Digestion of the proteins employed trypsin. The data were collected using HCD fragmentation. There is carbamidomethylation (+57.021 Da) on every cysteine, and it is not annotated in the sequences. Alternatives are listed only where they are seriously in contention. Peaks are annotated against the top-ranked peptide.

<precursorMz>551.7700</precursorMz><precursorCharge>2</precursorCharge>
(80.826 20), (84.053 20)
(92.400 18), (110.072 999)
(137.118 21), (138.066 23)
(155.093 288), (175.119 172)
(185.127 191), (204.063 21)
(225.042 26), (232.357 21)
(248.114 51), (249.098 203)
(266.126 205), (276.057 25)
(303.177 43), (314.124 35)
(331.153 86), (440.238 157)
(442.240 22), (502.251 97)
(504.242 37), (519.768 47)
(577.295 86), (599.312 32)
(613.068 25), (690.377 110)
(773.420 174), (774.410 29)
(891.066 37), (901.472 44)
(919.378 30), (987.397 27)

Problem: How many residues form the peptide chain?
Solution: Its length is 8 residues.

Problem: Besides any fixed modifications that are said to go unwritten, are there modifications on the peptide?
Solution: Affirmative: oxidation on M3.

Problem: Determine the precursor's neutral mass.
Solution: M = (m/z − 1.00728) × 2 = 1101.525 Da.

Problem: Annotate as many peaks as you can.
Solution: y1 (175.12); y2 (303.18); y3 (440.24); y4 (577.30); y5 (690.38); b2 (266.13); y6-CH4SO (773.42); y7-CH4SO (901.47); b2-H2O (248.11); b2-NH3 (249.10); p-CH4SO++ (519.77); Imm-H (110.07)

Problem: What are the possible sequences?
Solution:
- HQM[+15.9949]LHHQR [almost certain, 99%]

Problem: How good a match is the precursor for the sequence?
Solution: Calculated m/z: 551.7698; error: +0.4 ppm.

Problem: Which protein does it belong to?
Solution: YLP motif-containing protein 1 (YLPM1, P49750), residues 125 to 132.

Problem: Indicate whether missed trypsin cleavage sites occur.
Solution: No missed cleavages.

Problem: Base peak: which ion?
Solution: The peak at m/z 110.072 is the ion Imm-H, which here means the immonium ion of histidine.